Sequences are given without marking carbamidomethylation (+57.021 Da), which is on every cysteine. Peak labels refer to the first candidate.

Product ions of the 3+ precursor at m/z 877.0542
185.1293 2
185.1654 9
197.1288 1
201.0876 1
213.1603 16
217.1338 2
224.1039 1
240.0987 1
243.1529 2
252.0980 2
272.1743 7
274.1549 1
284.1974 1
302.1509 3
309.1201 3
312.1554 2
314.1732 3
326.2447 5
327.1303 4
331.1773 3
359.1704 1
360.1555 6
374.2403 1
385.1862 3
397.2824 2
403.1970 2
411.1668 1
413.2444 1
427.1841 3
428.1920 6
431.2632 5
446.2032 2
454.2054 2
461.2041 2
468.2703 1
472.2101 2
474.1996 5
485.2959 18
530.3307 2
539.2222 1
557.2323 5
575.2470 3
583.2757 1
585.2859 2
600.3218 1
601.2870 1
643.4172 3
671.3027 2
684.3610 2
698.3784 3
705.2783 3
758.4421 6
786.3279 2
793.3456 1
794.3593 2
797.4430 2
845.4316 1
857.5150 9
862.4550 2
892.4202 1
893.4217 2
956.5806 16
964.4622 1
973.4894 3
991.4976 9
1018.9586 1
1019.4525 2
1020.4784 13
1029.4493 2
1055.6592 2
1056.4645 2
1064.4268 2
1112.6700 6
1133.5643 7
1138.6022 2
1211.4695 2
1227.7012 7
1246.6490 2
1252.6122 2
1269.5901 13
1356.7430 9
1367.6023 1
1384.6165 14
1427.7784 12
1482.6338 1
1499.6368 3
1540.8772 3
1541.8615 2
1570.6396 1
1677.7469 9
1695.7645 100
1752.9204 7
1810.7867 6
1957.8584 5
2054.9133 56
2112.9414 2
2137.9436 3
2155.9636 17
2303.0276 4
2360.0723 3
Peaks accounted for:
| m/z | ion |
|---|---|
| 272.1743 | y2 |
| 485.2959 | y4 |
| 243.1529 | y4^2+ |
| 600.3218 | y5 |
| 862.4550 | y7 |
| 991.4976 | y8 |
| 1269.5901 | y10 |
| 1384.6165 | y11 |
| 1499.6368 | y12 |
| 1695.7645 | y14 |
| 1810.7867 | y15 |
| 1957.8584 | y16 |
| 2054.9133 | y17 |
| 2155.9636 | y18 |
| 2303.0276 | y19 |
| 327.1303 | b4 |
| 474.1996 | b5 |
| 575.2470 | b6 |
| 468.2703 | y4-NH3 |
| 845.4316 | y7-NH3 |
| 973.4894 | y8-H2O |
| 1677.7469 | y14-H2O |
| 1018.9586 | y17-H2O^2+ |
| 1019.4525 | y17-NH3^2+ |
| 2137.9436 | y18-H2O |
| 252.0980 | b3-H2O |
| 309.1201 | b4-H2O |
| 557.2323 | b6-H2O |
| 446.2032 | a5 |
| 197.1288 | internal PV |
| 302.1509 | internal PGF |
| 312.1554 | internal DPV |
| 359.1704 | internal GPGF |
| 360.1555 | internal PFD |
| 403.1970 | internal PGFT |
| 427.1841 | internal DPVD |
| 461.2041 | internal TPFD |
| 671.3027 | internal PFDPVD |
| 705.2783 | internal PVDDYD |
Best match: DGPGFTPFDPVDDYDEYVDGRPR, 99%
Formula: C117H161N29O41 | Calculated monoisotopic mass: 2628.1405 Da | Intensity explained: 60% | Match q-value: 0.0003 | Protein match: Beta-phosphoglucomutase (SRIMR7_21565, A0ABY3Z439) | Precursor neutral mass: 2628.141 Da

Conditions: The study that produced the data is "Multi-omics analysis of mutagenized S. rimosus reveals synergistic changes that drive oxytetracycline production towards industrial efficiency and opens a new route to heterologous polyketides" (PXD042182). Species of origin: Streptomyces rimosus subsp. rimosus. Recorded for this sample: material: cells. Proteolysis was carried out with trypsin. Note that the instrument was Q Exactive HF. The peak lists were processed by MaxQuant, which moves fragments of known charge to their 1+ m/z.